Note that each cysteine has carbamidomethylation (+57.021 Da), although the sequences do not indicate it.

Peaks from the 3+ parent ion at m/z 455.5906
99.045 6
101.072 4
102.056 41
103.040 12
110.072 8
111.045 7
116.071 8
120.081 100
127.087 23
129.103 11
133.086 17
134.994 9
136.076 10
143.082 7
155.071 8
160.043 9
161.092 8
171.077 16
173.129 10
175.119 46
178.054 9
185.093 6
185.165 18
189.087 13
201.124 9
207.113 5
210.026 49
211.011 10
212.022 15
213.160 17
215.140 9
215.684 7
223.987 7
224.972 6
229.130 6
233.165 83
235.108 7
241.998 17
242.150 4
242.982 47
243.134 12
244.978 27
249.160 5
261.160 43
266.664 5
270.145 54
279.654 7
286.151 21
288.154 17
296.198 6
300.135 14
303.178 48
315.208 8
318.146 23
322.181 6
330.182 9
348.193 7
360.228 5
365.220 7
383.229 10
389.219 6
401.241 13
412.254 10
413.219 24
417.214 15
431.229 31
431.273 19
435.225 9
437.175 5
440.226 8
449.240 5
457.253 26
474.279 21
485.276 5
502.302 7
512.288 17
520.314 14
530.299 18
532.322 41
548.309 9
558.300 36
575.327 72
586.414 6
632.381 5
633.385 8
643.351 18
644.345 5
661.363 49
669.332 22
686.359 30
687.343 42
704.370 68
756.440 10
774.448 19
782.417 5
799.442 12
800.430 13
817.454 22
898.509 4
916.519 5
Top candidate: LFSTVIETK(carb)QR
Reliability: 90%
Mass error: +2.9 ppm
Intensity explained: 59%
Bonds covered: 9 of 10
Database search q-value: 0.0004
Protein match: Lipoprotein (NITINOP_0329, A0A0S4KPP4)
Location: 141-151
Organism: Candidatus Nitrospira
Neutral mass: 1363.750 Da
Order taken from the database: L1-F2
Marked peaks:
| m/z | ion |
|---|---|
| 101.072 | imm(Q) |
| 102.056 | imm(E) |
| 120.081 | imm(F) |
| 161.092 | internal ST-CO |
| 171.077 | internal ST-H2O |
| 173.129 | internal TV-CO |
| 175.119 | y1 |
| 185.165 | internal VI-CO |
| 189.087 | internal ST |
| 201.124 | internal TV |
| 207.113 | internal FS-CO |
| 213.160 | internal VI |
| 215.140 | internal IE-CO |
| 229.130 | y3-NH3^2 |
| 233.165 | a2 |
| 235.108 | internal FS |
| 243.134 | internal IE |
| 261.160 | b2 |
| 270.145 | internal STV-H2O |
| 279.654 | y4-NH3^2 |
| 286.151 | y2-NH3 |
| 288.154 | internal STV |
| 303.178 | y2 |
| 330.182 | b3-H2O |
| 348.193 | b3 |
| 401.241 | internal STVI |
| 431.229 | b4-H2O |
| 435.225 | internal FSTV |
| 449.240 | b4 |
| 457.253 | y3-NH3 |
| 474.279 | y3 |
| 520.314 | a5 |
| 530.299 | b5-H2O |
| 548.309 | b5 |
| 558.300 | y4-NH3 |
| 575.327 | y4 |
| 686.359 | y5-H2O |
| 687.343 | y5-NH3 |
| 704.370 | y5 |
| 799.442 | y6-H2O |
| 800.430 | y6-NH3 |
| 817.454 | y6 |
| 898.509 | y7-H2O |
| 916.519 | y7 |

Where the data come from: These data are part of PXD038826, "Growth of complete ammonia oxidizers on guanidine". The origin of the sample is Candidatus Nitrospira inopinata. Protease: trypsin. The peptide ions were fragmented by HCD; the mass spectrometer was Q Exactive HF.